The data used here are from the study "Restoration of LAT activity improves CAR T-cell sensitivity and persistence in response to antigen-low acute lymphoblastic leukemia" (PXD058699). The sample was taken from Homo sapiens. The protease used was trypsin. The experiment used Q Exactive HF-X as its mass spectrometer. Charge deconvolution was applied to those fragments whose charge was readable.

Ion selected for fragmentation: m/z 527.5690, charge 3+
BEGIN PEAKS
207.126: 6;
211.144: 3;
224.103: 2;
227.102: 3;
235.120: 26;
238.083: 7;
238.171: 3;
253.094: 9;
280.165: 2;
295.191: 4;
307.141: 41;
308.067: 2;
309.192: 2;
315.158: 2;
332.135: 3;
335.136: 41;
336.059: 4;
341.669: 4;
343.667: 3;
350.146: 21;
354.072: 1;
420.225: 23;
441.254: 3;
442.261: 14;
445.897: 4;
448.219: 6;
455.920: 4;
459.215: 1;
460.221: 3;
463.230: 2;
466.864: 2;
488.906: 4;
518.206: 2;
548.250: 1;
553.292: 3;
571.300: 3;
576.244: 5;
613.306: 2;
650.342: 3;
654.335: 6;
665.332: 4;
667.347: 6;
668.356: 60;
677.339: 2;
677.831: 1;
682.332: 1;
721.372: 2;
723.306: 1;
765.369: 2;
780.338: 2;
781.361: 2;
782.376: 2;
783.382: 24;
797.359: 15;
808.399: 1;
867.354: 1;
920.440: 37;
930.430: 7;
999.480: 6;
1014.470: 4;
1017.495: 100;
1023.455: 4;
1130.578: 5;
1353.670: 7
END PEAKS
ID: EGS[+79.9663]PIPHDPEFGSK[+4.0251] (confidence 0.99)
Modified residues: phosphorylation on S3 and a SILAC label on K14 | Molecular formula: C66H94[2H]4N17O26P | Calculated monoisotopic mass: 1579.6858 Da | Mass error: -0.4 ppm | Matched intensity: 61% | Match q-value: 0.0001 | From protein: Forkhead box protein K1 (FOXK1, P85037) | Protein positions: 443-456 | Order taken from the database: E1-S3, S13-K14
Fragment annotation: 207.126 [int(PH-CO)], 211.144 [int(PI)], 227.102 [int(PE)], 235.120 [int(PH)], 238.171 [y2], 253.094 [int(HD)], 295.191 [y3], 336.059 [b3-H2O], 350.146 [int(PHD)], 354.072 [b3], 442.261 [y4], 463.230 [int(IPHD)], 553.292 [y5-H2O], 571.300 [y5], 576.244 [int(PHDPE)], 650.342 [y6-H2O], 668.356 [y6], 677.339 [y13-H3PO4++], 723.306 [int(PHDPEF)], 765.369 [y7-H2O], 783.382 [y7], 920.440 [y8], 999.480 [y9-H2O], 1017.495 [y9], 1130.578 [y10], 1353.670 [y13-H3PO4]